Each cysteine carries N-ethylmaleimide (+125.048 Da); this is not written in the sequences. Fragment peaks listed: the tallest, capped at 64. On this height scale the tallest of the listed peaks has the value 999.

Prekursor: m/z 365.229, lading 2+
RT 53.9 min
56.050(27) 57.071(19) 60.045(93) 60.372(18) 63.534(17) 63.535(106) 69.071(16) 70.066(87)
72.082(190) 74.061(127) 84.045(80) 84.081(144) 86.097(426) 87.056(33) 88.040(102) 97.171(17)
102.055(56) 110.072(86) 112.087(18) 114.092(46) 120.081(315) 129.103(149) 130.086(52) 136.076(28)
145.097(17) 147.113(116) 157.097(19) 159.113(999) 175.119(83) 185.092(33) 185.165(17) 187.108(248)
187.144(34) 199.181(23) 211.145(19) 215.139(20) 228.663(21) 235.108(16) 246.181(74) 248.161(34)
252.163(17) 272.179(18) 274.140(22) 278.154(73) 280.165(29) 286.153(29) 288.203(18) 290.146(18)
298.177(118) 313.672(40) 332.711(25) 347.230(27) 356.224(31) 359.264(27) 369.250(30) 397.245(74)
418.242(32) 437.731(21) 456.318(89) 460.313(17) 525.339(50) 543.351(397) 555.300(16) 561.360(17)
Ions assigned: 147.113 = y1, 246.181 = y2, 359.264 = y3, 456.318 = y4, 228.663 = y4²⁺, 543.351 = y5, 272.179 = y5²⁺, 187.108 = b2, 274.140 = b3, 129.103 = y1-H2O, 130.086 = y1-NH3, 525.339 = y5-H2O, 60.045 = a1, 159.113 = a2, 356.224 = precursor-H2O²⁺, 157.097 = int. SP-CO, 185.092 = int. SP, 211.145 = int. PL, 280.165 = int. SPL-H2O, 298.177 = int. SPL, 397.245 = int. VSPL, 70.066 = Imm-P, 72.082 = Imm-V, 84.081 = Imm-K-NH3, 86.097 = Imm-L/I
Putative IDs:
- SVSPLVK (0.99)
Mods: none | Monoisotopic mass: 728.4432 Da | Matched intensity: 67% | Cleavages seen: 5 of 6 | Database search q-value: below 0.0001 | Protein: CIN85 and CD2AP related, isoform J (cindr, A0A0B4KI34) | Taxon: Drosophila melanogaster

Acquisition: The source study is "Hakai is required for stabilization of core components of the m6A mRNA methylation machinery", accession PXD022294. The sample is from Drosophila melanogaster. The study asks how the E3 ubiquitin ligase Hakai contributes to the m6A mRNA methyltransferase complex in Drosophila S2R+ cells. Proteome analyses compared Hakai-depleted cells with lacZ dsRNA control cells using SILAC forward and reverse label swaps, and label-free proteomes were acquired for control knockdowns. Conditions of this sample: strain: S2R+; material: cells; genotype: control knockdown (lacZ dsRNA). Proteolysis: trypsin. Tandem mass spectra were obtained on Q Exactive Plus by means of HCD fragmentation.